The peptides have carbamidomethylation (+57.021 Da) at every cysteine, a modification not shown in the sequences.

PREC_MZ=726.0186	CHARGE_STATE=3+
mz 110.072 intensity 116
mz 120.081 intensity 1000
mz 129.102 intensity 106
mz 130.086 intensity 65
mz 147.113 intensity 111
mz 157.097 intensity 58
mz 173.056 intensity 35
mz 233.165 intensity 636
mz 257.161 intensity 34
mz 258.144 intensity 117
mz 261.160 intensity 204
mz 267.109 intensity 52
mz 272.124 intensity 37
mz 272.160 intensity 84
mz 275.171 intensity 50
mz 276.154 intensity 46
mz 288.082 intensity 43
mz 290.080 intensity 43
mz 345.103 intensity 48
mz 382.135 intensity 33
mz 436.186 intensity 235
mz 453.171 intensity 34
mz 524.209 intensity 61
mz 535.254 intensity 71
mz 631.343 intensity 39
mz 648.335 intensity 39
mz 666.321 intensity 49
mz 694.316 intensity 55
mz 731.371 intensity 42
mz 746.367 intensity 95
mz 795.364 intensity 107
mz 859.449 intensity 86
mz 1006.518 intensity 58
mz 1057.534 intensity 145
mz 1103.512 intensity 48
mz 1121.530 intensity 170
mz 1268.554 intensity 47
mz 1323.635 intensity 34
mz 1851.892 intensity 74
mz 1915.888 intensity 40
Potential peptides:
  FLTGLAADHEPTQM(ox)LVCEK: 0.99
Modified residues: oxidation on M14 | Calculated monoisotopic mass: 2175.0340 Da | Bond coverage: 8 of 18 | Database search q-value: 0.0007 | Order not shown by the fragments: F1-L2, T3-D8, H9-E10, P11-M14
Annotation: {"H immonium": 110.072, "F immonium": 120.081, "y1-H2O": 129.102, "y1-NH3": 130.086, "y1": 147.113, "a2": 233.165, "y2-H2O": 258.144, "b2": 261.160, "internal-HE": 267.109, "internal-LTG": 272.160, "y2": 276.154, "internal-CE": 290.080, "internal-DHE": 382.135, "y3": 436.186, "internal-ADHE": 453.171, "y4": 535.254, "y5": 648.335, "y11(2+)": 694.316, "y6-CH4SO": 731.371, "y9-CH4SO": 1057.534, "y9-H2O": 1103.512, "y9": 1121.530, "y11-CH4SO": 1323.635, "y17-CH4SO": 1851.892, "y17": 1915.888}

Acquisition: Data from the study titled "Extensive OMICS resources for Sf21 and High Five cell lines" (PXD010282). The study's record names Spodoptera frugiperda and Trichoplusia ni. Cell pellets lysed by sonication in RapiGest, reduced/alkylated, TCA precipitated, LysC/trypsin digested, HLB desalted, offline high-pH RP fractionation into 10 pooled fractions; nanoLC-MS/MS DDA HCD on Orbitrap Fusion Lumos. Digestion: trypsin. Fragment peaks have been charge-reduced to 1+ wherever their charge could be determined.